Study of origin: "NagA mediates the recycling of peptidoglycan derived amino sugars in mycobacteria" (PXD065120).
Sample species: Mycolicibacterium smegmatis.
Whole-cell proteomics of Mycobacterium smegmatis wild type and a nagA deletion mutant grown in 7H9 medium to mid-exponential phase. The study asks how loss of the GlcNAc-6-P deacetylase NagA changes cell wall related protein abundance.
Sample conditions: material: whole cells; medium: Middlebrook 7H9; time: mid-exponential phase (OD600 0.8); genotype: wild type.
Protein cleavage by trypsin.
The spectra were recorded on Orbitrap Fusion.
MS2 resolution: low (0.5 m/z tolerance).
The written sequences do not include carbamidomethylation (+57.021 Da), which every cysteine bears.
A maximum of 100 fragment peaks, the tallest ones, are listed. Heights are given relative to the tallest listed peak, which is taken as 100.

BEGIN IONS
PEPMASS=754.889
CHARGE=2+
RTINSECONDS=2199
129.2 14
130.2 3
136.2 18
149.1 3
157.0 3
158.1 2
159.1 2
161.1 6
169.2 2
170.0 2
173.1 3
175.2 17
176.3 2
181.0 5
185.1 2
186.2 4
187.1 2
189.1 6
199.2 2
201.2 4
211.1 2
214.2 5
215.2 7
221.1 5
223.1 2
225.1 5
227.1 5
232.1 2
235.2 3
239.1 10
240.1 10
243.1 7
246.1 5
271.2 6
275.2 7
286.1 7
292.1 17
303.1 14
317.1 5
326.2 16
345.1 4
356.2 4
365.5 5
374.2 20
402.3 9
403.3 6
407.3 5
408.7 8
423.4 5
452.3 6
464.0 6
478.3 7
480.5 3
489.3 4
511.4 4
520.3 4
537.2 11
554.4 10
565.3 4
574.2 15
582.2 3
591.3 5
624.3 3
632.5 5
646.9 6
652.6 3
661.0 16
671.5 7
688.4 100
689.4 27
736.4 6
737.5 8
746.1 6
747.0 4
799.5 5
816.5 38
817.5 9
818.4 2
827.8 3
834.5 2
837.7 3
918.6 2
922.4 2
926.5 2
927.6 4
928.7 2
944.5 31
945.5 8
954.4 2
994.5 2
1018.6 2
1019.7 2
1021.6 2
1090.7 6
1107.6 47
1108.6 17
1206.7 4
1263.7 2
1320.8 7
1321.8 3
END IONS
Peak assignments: imm. Y (136.2) | a2 (161.1) | y1 (175.2) | b2 (189.1) | b3 (246.1) | a4 (275.2) | b4 (303.1) | a5 (374.2) | b5 (402.3) | y3 (407.3) | y7^2 (408.7) | y4 (478.3) | a6 (537.2) | y9^2 (554.4) | b6 (565.3) | y5-NH3 (574.2) | y5 (591.3) | y12^2 (661.0) | y6 (688.4) | y6 isotope (689.4) | y7-NH3 (799.5) | y7 (816.5) | y7 isotope (817.5) | b9 (918.6) | y8-H2O (926.5) | y8-NH3 (927.6) | y8-NH3 isotope (928.7) | y8 (944.5) | y8 isotope (945.5) | y9-NH3 (1090.7) | y9 (1107.6) | y9 isotope (1108.6) | y10 (1206.7) | y11 (1263.7) | y12 (1320.8) | y12 isotope (1321.8)
Putative IDs:
1. GMGGVYQKPLATMR (99%)
Chemical formula: C65H109N19O18S2
Intensity explained: 63%
Backbone bonds with an ion: 11 of 13
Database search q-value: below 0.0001
Order taken from the database: G1-M2, T12-M13